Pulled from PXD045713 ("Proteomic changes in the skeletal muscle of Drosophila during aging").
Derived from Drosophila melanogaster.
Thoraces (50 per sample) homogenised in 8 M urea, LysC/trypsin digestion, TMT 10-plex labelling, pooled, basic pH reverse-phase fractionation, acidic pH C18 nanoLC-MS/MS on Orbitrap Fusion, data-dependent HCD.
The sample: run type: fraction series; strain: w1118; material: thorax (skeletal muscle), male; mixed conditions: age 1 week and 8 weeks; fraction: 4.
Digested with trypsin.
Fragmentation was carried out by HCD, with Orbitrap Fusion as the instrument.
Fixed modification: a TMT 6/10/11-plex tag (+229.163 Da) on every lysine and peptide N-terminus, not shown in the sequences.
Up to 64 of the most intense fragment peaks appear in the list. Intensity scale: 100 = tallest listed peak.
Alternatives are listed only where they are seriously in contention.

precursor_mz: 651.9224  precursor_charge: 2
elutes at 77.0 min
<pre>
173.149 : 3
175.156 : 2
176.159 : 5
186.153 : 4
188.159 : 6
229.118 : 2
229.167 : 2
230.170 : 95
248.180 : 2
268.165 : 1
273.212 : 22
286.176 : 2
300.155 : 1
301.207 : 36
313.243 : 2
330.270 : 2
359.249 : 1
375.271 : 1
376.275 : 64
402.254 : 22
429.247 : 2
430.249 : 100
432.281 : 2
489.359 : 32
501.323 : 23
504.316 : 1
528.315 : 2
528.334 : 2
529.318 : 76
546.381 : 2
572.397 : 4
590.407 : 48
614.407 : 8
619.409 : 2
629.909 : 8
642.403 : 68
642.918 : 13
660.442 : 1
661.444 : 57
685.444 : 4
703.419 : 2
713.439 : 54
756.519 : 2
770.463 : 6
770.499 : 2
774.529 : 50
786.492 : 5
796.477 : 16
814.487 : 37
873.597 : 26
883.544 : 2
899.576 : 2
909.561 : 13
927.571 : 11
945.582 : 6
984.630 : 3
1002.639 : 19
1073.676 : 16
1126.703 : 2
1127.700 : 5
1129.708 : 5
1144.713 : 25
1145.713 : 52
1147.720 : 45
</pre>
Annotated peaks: 376.275 -> y1+ +K | 489.359 -> y2+ +L | 590.407 -> y3+ +T | 661.444 -> y4+ +A | 774.529 -> y5+ +L | 873.597 -> y6+ +V | 1002.639 -> y7+ +E | 301.207 -> b1+ +A | 430.249 -> b2+ +E | 529.318 -> b3+ +V | 642.403 -> b4+ +L | 713.439 -> b5+ +A | 814.487 -> b6+ +T | 927.571 -> b7+ +L | 359.249 -> y1-NH3+ | 572.397 -> y3-H2O+ | 756.519 -> y5-H2O+ | 984.630 -> y7-H2O+ | 796.477 -> b6-H2O+ | 909.561 -> b7-H2O+ | 273.212 -> a1+ | 402.254 -> a2+ | 501.323 -> a3+ | 614.407 -> a4+ | 685.444 -> a5+ | 786.492 -> a6+ | 899.576 -> a7+ | 642.918 -> precursor-H2O++ | 229.118 -> internal EV | 268.165 -> internal LAT-H2O | 286.176 -> internal LAT | 230.170 -> whole tag
Call: AEVLATLK (prob. 0.99)
Modifications: only the fixed ones; Calculated mass: 1301.8324 Da; Matched intensity: 81%; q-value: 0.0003; Source protein: Eukaryotic translation initiation factor 3 subunit E (eIF3e, O77410); Residues: 76-83; Organism: Drosophila melanogaster; Observed mass: 1301.830 Da; Order not fixed by the main ion series: none